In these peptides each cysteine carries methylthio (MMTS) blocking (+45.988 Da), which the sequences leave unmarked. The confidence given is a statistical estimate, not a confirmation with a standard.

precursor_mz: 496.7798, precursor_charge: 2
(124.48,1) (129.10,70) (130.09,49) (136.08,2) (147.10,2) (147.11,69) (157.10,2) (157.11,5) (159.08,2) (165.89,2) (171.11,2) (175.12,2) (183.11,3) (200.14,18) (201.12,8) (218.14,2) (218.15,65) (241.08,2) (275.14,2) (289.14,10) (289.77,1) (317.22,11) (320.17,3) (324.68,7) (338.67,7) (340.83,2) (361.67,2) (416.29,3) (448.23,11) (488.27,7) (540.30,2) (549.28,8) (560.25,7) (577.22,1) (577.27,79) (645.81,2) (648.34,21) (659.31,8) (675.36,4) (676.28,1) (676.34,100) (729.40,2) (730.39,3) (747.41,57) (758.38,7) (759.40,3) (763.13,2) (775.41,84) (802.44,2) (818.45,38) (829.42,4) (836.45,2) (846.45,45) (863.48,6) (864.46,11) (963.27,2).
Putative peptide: RYQEVVAK [very strong, 99%]
Mods: none
Formula: C44H73N13O13
Calculated monoisotopic mass: 991.5451 Da
Explained intensity: 91%
Observed mass: 991.545 Da
Fragment matches: y1 (147.11) | y2 (218.15) | y3 (317.22) | y4 (416.29) | y7 (836.45) | b2 (320.17) | b3 (448.23) | b4 (577.27) | b4^2+ (289.14) | b5 (676.34) | b5^2+ (338.67) | b6 (775.41) | b7 (846.45) | y1-H2O (129.10) | y1-NH3 (130.09) | y2-H2O (200.14) | y2-NH3 (201.12) | b4-NH3 (560.25) | b5-NH3 (659.31) | b6-NH3 (758.38) | b7-NH3 (829.42) | a4 (549.28) | a5 (648.34) | a6 (747.41) | a7 (818.45) | precursor-NH3^2+ (488.27) | int VA (171.11) | Imm-Y (136.08)

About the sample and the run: The sample comes from Marchantia polymorpha. The digest was prepared with trypsin. Mass spectrometer: Orbitrap Exploris 480. Fragmentation method: HCD.